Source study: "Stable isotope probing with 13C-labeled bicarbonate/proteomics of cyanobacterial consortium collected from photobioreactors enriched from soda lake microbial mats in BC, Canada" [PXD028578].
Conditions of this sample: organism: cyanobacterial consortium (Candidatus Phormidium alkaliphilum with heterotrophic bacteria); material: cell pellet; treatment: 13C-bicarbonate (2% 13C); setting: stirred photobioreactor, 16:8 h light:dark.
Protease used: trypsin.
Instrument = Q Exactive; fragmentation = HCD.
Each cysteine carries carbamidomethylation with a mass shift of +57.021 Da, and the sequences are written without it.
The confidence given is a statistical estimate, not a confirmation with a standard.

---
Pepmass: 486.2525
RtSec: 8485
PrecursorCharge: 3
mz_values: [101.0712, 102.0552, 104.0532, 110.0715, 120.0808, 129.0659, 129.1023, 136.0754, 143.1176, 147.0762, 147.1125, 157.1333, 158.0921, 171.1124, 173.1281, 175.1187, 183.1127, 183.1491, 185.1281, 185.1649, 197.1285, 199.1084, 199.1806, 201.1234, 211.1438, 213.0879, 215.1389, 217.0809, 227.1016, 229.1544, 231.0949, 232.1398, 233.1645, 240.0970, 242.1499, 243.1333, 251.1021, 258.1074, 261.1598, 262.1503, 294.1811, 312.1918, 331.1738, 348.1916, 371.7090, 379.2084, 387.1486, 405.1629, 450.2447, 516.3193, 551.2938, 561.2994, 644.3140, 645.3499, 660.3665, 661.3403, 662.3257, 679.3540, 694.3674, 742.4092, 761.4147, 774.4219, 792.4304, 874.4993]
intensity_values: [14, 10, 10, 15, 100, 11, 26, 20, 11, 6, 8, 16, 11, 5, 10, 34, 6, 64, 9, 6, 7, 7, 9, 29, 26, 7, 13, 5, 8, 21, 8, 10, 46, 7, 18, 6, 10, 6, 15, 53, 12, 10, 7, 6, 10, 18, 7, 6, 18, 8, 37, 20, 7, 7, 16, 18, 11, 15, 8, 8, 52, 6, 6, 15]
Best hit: FLSSTEIQTAFGR [0.99]
Modifications: none
Mass error: -0.1 ppm
Matched intensity: 38%
Backbone bonds with an ion: 9 of 12
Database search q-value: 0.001
Measured neutral mass: 1455.736 Da
Peak assignments: 101.07 [Imm-Q]; 102.06 [Imm-E]; 120.08 [Imm-F]; 158.09 [y1-NH3]; 175.12 [y1]; 232.14 [y2]; 233.16 [a2]; 261.16 [b2]; 331.17 [y6-H2O++]; 348.19 [b3]; 379.21 [y3]; 405.16 [internal SSTE]; 450.24 [y4]; 551.29 [y5]; 661.34 [y6-H2O]; 662.33 [y6-NH3]; 679.35 [y6]; 774.42 [y7-H2O]; 792.43 [y7]